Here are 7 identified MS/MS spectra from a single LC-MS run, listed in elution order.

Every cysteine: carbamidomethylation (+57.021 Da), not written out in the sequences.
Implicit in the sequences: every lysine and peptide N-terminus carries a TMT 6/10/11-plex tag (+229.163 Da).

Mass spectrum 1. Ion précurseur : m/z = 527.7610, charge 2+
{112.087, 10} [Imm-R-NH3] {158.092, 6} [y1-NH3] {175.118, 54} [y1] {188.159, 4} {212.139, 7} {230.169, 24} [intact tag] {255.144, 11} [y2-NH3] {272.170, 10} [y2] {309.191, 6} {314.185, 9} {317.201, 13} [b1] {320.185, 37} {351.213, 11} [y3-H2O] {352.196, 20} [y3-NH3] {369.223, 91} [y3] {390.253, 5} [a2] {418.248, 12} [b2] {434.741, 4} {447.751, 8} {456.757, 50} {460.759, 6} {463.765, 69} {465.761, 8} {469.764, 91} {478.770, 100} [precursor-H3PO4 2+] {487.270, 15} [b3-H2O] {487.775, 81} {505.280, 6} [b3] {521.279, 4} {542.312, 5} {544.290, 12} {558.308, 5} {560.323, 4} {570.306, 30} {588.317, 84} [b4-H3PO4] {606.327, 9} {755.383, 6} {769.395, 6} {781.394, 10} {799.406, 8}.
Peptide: STST[Phospho]PPR, strong, 90% / STS[Phospho]TPPR, very weak, 5%
These differ only in where the modification sits.
Formula: C38[13C]4H73N11[15N]O17P
Protein match: Uncharacterized protein (CHLRE_03g176600v5, A0A2K3DXH3)
Protein positions: 273-279
Organism: Chlamydomonas reinhardtii

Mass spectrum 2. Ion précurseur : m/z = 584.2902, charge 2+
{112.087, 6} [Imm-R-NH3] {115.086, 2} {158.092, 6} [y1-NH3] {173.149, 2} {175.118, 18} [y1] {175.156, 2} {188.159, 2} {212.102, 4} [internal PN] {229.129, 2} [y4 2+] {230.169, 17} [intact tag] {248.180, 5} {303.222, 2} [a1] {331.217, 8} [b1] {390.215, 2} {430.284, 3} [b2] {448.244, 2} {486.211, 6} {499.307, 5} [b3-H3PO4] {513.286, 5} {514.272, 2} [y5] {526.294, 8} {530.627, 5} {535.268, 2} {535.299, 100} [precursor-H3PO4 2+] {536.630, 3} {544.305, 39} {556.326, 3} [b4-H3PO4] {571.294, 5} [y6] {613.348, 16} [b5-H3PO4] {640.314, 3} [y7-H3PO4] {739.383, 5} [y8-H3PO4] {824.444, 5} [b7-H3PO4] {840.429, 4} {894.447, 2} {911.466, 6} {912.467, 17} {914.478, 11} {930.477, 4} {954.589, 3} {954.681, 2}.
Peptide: TVS[Phospho]GGPNAR, very strong, 99%
Formula: C42[13C]4H80N14[15N]O18P
Protein match: Calcium-transporting ATPase (CHLRE_12g505350v5, A0A2K3D2Z5)
Protein positions: 1103-1111
Organism: Chlamydomonas reinhardtii

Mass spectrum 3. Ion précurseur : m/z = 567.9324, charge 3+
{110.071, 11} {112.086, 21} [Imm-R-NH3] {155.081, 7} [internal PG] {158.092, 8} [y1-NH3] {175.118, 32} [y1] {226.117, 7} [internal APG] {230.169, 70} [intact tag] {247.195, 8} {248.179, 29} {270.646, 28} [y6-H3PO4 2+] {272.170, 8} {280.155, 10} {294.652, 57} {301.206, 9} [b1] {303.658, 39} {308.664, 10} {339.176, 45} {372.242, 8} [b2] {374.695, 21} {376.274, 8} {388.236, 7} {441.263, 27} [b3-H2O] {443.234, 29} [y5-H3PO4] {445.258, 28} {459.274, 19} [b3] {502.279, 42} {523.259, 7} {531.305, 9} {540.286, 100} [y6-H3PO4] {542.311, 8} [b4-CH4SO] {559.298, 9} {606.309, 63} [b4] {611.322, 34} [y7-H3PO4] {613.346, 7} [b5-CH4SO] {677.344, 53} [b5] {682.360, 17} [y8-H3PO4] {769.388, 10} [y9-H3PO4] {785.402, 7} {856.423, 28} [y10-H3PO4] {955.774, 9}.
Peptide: AASM[Oxidation]AASSAAPGAAS[Phospho]R, very strong, 99%
Formula: C62[13C]4H114N20[15N]O27PS
Protein match: Uncharacterized protein (CHLRE_16g682850v5, A0A2K3CUY1)
Protein positions: 515-530
Organism: Chlamydomonas reinhardtii

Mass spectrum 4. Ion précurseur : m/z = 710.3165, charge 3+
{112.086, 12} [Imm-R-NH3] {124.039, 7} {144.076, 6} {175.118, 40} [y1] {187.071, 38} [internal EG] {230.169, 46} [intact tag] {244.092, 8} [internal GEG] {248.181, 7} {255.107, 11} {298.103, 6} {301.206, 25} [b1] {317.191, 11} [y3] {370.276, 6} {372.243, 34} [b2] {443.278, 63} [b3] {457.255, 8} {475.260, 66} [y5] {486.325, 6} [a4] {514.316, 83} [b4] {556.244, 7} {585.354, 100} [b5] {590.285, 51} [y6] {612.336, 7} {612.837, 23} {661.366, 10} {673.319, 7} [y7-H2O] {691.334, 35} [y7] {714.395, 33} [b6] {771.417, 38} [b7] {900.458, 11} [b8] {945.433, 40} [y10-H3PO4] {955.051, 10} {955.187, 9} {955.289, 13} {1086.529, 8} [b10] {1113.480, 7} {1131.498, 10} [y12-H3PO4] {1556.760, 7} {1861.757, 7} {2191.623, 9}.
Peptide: AAAAAEGEGEGS[Phospho]QTDGTAAR, strong, 95%
Formula: C78[13C]4H135N25[15N]O38P

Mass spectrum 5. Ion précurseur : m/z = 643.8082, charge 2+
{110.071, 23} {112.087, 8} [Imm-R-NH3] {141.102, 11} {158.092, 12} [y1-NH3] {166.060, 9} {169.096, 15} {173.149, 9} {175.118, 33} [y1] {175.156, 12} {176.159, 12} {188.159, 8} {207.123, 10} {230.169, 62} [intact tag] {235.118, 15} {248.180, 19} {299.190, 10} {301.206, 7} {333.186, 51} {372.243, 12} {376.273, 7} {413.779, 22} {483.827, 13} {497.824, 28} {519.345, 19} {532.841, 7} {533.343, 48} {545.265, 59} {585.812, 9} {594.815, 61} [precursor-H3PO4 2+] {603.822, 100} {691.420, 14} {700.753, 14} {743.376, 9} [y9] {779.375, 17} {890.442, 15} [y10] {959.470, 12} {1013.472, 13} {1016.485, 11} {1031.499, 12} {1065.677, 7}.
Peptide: S[Phospho]FGGGPSAAAR, strong, 90%
Formula: C49[13C]4H85N15[15N]O19P
Protein match: Uncharacterized protein (CHLRE_09g399513v5, A0A2K3DEV7)
Protein positions: 358-368
Organism: Chlamydomonas reinhardtii

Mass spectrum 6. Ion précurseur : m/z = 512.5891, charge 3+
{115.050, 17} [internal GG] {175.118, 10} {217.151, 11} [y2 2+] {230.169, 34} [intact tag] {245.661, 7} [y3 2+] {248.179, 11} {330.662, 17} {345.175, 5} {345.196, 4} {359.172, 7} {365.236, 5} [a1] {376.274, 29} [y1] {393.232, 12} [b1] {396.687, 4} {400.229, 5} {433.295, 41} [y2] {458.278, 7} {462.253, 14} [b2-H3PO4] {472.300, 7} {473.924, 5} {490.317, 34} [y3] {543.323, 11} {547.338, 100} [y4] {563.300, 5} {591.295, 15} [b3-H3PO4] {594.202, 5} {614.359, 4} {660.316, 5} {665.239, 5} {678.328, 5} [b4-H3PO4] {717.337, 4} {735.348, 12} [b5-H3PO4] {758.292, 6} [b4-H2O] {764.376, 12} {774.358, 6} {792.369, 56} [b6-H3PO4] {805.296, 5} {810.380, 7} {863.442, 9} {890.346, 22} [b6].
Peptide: YS[Phospho]ESGGVGGGK, very strong, 98%
Formula: C57[13C]8H105N14[15N]2O24P
Protein match: Uncharacterized protein (CHLRE_03g161550v5, A8IFZ1)
Protein positions: 827-837
Organism: Chlamydomonas reinhardtii

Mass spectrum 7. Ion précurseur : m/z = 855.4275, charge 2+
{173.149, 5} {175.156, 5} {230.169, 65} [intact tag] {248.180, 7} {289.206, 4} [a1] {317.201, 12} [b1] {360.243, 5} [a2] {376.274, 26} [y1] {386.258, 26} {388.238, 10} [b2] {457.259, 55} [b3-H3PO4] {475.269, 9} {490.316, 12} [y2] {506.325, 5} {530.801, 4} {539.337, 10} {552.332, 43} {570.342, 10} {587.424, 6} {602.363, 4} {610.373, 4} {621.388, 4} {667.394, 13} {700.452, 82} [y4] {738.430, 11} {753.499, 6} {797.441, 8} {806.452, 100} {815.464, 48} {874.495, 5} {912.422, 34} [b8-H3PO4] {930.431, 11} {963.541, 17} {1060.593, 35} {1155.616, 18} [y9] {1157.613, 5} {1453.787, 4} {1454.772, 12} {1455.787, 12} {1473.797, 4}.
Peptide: SAS[Phospho]PGGEDPLNK, very strong, 99%
Formula: C64[13C]8H119N16[15N]2O27P
Protein match: TRAF3-interacting protein 1 (CHLRE_11g467739v5, A8JBY2)
Protein positions: 241-252
Organism: Chlamydomonas reinhardtii

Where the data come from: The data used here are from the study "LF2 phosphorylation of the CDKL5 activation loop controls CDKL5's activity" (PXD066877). The sample analysed here came from Chlamydomonas reinhardtii. enzyme=trypsin. These are HCD spectra.